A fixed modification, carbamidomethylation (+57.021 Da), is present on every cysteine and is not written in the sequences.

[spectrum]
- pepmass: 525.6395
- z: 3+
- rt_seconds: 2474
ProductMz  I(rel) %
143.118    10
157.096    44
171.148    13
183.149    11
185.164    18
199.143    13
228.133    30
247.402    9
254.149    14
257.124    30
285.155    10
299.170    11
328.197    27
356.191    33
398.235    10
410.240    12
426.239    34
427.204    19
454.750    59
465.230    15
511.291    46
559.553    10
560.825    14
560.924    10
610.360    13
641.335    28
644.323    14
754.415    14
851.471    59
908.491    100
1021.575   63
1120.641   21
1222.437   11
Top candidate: VGAGAVVIGPITLHDR, 99%
Theoretical neutral mass: 1573.8940 Da
Error: +1.7 ppm
Explained intensity: 82%
Bond coverage: 11 of 15
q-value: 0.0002
Measured neutral mass: 1573.897 Da
Assignments:
157.10	b2
171.15	internal-VV-CO
199.14	internal-VV
228.13	b3
257.12	internal-GAGA
285.16	b4
299.17	internal-AGAV
328.20	a5
356.19	b5
426.24	y7²⁺
427.20	y3
454.75	y8²⁺
511.29	y9²⁺
560.83	y10²⁺
610.36	y11²⁺
641.34	y5
754.42	y6
851.47	y7
908.49	y8
1021.58	y9
1120.64	y10

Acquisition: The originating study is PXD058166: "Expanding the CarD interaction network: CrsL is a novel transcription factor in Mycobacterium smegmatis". The biological source of the sample is Mycolicibacterium smegmatis. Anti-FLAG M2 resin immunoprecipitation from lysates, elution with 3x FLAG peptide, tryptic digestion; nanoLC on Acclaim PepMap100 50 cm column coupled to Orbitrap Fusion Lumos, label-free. Recorded for this sample: material: cells; genotype: wild type (untagged); time: stationary phase (24 h); medium: Middlebrook 7H9 with 0.2% glycerol and 0.05% Tween 80; extract: anti-FLAG immunoprecipitation eluate. Proteolysis was carried out with trypsin. The peptide ions were fragmented by HCD; the mass spectrometer was Orbitrap Fusion Lumos.